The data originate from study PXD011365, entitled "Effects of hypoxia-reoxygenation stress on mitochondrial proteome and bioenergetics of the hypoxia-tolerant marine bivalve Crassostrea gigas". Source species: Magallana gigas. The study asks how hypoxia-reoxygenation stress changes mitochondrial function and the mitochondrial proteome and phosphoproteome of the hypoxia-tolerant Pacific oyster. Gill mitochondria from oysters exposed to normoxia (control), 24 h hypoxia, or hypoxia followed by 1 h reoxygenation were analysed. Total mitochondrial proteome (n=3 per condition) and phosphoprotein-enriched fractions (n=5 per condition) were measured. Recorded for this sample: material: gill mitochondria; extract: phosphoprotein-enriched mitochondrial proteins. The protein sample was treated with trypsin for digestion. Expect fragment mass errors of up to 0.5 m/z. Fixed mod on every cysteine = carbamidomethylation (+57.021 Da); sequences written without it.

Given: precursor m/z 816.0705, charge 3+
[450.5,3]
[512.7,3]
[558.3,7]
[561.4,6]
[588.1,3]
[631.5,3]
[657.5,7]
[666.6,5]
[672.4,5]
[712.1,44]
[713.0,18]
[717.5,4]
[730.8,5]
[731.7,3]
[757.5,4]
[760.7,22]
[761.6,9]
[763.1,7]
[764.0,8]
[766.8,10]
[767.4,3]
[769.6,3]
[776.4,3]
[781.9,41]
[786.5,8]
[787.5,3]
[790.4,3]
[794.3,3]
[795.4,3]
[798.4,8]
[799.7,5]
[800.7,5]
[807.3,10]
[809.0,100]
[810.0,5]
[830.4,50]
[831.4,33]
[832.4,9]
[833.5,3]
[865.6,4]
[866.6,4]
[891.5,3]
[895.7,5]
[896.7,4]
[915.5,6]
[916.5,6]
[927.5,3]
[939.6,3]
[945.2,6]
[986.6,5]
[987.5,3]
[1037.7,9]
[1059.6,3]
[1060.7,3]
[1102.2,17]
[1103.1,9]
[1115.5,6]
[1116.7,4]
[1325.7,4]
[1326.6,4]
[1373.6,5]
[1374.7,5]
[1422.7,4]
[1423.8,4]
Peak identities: 809.0 is y15++, 830.4 is b8, 712.1 is y13++, 831.4 is b8 iso1, 760.7 is y14++, 1102.2 is b21++, 766.8 is b15++, 1037.7 is b20++, 786.5 is y7, 558.3 is y5, 561.4 is b11++, 915.5 is y8, 1115.5 is y10, 986.6 is y9, 1326.6 is y12 iso1, 1325.7 is y12, 1422.7 is y13, 865.6 is y16++, 512.7 is b10++, 927.5 is b9, 787.5 is y7 iso1, 987.5 is y9 iso1
Candidate: TGKDGEEIPPPPIEAEEVNAEPK - 99%
Neutral mass: 2445.190 Da